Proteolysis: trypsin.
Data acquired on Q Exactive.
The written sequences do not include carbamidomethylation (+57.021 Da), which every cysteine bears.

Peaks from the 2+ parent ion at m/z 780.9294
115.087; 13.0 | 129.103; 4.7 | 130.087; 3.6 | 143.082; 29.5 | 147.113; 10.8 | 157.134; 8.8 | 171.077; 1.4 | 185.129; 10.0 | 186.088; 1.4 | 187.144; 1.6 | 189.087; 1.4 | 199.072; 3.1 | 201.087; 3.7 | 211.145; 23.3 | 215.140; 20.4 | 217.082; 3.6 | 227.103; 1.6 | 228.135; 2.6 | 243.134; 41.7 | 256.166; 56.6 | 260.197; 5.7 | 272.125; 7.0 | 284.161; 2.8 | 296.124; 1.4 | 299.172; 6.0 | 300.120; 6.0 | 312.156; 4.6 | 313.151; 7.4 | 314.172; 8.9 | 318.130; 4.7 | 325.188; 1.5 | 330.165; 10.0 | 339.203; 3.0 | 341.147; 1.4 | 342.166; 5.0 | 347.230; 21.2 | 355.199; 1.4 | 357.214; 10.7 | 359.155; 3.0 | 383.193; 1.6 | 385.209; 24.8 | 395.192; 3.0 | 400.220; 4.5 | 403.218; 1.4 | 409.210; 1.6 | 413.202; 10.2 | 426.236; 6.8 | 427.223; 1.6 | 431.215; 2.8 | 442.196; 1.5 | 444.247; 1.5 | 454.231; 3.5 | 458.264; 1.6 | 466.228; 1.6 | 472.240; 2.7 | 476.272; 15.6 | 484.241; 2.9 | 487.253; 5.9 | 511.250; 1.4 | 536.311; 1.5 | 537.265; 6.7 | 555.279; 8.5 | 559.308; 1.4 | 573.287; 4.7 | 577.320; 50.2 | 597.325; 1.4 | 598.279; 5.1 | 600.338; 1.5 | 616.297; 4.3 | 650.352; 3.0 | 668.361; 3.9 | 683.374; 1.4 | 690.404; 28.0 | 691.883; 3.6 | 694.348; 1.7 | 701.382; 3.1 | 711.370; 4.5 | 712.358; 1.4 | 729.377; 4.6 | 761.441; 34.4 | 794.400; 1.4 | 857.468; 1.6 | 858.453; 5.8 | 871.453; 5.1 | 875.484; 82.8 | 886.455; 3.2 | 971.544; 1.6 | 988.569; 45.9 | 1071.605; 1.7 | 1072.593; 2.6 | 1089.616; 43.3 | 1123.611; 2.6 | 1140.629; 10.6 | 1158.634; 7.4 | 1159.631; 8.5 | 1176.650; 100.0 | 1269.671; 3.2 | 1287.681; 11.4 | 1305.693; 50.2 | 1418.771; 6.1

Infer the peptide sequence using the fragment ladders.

Charge 2+ and m/z 780.9294 put the neutral mass of the precursor at 1559.844 Da.

y series read C-terminus first; origin at water plus a proton (19.018):
y1 147.113: +128.095 = K
y2 260.197: +113.084 = L/I
y3 347.230: +87.033 = S
y4 476.272: +129.042 = E
y5 577.320: +101.048 = T
y6 690.404: +113.084 = L/I
y7 761.441: +71.037 = A
y8 875.484: +114.043 = N
y9 988.569: +113.085 = L/I
y10 1089.616: +101.047 = T
y11 1176.650: +87.034 = S
y12 1305.693: +129.043 = E
y13 1418.771: +113.078 = L/I
Subtract the last y ion from the whole peptide (MH+): 142.08 = tentatively A + A

From a start of one proton (1.007), the b ions read from the N-terminal end:
b2 143.082: +142.075 = tentatively A + A
b3 256.166: +113.084 = L/I
b4 385.209: +129.043 = E
b5 472.240: +87.031 = S
b6 573.287: +101.047 = T
b 871.453: +298.166 = an unread stretch

Reading, N- to C-terminus: <gap 142.075>LESTLNALTESLK (unresolved stretches are given as masses). L stands for leucine or isoleucine, which have the same mass.

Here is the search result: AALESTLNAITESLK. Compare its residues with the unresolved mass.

- AA: calculated 142.074, observed 142.075
The peptide's calculated mass is 1559.841 Da.

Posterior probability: 0.99
Peak assignments: 115.087 a2, 129.103 y1-18, 130.087 y1-17, 143.082 b2, 147.113 y1, 157.134 AL-28 internal, 171.077 ST-18 internal, 185.129 AL internal, 186.088 NA internal, 187.144 TL-28 internal, 189.087 ST internal, 199.072 ES-18 internal, 215.140 TL internal, 217.082 ES internal, 228.135 LN internal, 243.134 LE internal, 256.166 b3, 260.197 y2, 299.172 LNA internal, 300.120 EST-18 internal, 312.156 LES-18 internal, 314.172 ALE internal, 318.130 EST internal, 330.165 LES internal, 347.230 y3, 357.214 a4, 385.209 b4, 400.220 TLNA internal, 431.215 LEST internal, 444.247 a5, 454.231 b5-18, 458.264 y4-18, 472.240 b5, 476.272 y4, 536.311 y10-18^2+, 555.279 b6-18, 559.308 y5-18, 573.287 b6, 577.320 y5, 668.361 b7-18, 690.404 y6, 701.382 y13-17^2+, 761.441 y7, 857.468 y8-18, 858.453 y8-17, 871.453 b9, 875.484 y8, 971.544 y9-17, 988.569 y9, 1071.605 y10-18, 1072.593 y10-17, 1089.616 y10, 1158.634 y11-18, 1159.631 y11-17, 1176.650 y11, 1287.681 y12-18, 1305.693 y12, 1418.771 y13